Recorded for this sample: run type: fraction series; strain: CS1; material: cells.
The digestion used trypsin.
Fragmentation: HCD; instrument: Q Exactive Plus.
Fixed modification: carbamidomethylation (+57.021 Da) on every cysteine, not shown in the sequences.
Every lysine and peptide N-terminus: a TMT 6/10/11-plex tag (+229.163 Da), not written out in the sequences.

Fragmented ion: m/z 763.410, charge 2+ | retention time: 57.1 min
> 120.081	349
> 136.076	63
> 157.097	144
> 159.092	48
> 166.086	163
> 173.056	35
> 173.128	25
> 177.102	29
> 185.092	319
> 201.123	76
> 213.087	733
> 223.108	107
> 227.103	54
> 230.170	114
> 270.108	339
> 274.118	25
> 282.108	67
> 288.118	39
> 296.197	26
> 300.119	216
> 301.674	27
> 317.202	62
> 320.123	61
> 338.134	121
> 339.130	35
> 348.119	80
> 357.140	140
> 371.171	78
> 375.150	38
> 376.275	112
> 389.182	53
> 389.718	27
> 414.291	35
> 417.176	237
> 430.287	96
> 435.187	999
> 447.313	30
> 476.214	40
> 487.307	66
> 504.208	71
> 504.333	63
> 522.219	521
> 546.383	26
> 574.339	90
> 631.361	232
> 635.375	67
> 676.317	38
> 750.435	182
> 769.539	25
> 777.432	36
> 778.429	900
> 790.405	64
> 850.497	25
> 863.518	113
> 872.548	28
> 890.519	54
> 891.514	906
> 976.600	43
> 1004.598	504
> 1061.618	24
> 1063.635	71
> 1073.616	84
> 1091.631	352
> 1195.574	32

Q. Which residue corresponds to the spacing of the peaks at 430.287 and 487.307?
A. The difference is 57.020, which corresponds to glycine (G), residue mass 57.021.

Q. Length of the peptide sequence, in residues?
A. Peptide length = 13 residues.

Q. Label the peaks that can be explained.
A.
166.086  y1 +F
223.108  y2 +G
338.134  y3 +D
435.187  y4 +P
522.219  y5 +S
317.202  b1 +S
430.287  b2 +L
487.307  b3 +G
574.339  b4 +S
631.361  b5 +G
778.429  b6 +F
891.514  b7 +I
1004.598  b8 +I
1091.631  b9 +S
320.123  y3-H2O
417.176  y4-H2O
504.208  y5-H2O
1073.616  b9-H2O
750.435  a6
863.518  a7
976.600  a8
1063.635  a9
157.097  internal SP-CO
173.056  internal DG
173.128  internal IS-CO
185.092  internal SP
201.123  internal IS
213.087  internal PD
270.108  internal PDG
282.108  internal SPD-H2O
300.119  internal SPD
357.140  internal SPDG
120.081  imm. F
230.170  intact tag

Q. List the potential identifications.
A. SLGSGFIISPDGF (99%)

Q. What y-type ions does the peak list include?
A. y1, y2, y3, y4 and y5.

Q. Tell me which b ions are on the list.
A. b1, b2, b3, b4, b5, b6, b7, b8 and b9.

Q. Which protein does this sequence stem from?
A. Probable periplasmic serine endoprotease DegP-like (DQK91_06545, A0A6P1ZJX4), residues 109 to 121 (other genes whose proteins hold it: 1).

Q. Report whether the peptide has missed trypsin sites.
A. Count: 0.